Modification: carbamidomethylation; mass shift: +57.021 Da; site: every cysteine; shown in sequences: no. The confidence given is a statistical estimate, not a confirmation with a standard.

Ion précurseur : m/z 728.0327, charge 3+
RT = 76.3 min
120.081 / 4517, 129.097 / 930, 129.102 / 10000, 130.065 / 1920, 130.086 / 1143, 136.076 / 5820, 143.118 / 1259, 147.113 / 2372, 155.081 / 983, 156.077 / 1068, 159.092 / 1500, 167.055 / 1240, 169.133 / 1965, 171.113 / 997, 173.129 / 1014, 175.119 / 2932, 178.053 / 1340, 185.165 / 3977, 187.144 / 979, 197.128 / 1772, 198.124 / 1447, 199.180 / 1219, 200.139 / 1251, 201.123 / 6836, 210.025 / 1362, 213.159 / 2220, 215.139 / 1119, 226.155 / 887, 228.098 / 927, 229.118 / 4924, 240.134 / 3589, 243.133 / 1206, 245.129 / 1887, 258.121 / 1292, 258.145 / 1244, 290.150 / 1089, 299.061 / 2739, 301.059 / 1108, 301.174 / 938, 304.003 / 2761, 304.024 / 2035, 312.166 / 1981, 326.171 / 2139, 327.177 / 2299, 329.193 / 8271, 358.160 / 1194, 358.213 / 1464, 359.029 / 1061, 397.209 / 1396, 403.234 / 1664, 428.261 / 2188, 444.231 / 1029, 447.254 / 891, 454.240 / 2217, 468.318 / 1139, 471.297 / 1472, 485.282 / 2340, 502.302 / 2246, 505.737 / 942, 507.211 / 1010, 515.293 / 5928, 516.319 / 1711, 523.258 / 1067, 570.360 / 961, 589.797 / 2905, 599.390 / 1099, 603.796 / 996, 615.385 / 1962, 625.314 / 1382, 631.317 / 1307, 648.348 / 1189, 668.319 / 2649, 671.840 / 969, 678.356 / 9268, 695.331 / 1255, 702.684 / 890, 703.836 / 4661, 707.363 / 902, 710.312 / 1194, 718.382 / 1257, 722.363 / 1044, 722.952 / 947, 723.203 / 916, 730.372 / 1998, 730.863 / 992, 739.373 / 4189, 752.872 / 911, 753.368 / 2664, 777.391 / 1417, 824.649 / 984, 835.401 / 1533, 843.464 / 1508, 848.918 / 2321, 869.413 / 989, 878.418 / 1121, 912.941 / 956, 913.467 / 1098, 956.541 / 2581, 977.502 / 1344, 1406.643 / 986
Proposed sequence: DLEKPFLLPVEAVYSVPGR and an iron(III) ion in place of three protons (+52.911 Da), position not fixed by the fragments
Match probability: 0.90
Other contenders: none found
Protein: Elongation factor Tu, mitochondrial (TUFM, P49411)
Assigned peaks:
- Imm-F, 120.081
- Imm-Y, 136.076
- y1, 175.119
- a2, 201.123
- b2, 229.118
- y3-NH3, 312.166
- y3, 329.193
- b3, 358.160
- internal-PFL, 358.213
- y4, 428.261
- internal-PFLL, 471.297
- y5, 515.293
- y6, 678.356
- p-NH3 3+, 722.363
- b6, 730.372
- b13 2+, 752.872
- b7, 843.464
- y15 2+, 848.918
- b8, 956.541

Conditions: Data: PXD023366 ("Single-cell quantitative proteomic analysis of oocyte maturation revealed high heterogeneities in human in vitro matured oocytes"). organism=Homo sapiens. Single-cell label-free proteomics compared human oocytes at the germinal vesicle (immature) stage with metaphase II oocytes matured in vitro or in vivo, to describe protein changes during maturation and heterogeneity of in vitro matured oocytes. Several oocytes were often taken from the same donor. Experimental condition: material: oocyte (single cell); time: germinal vesicle stage; treatment: none (immature). The protein sample was treated with trypsin for digestion. Run on Q Exactive HF, fragmented with HCD.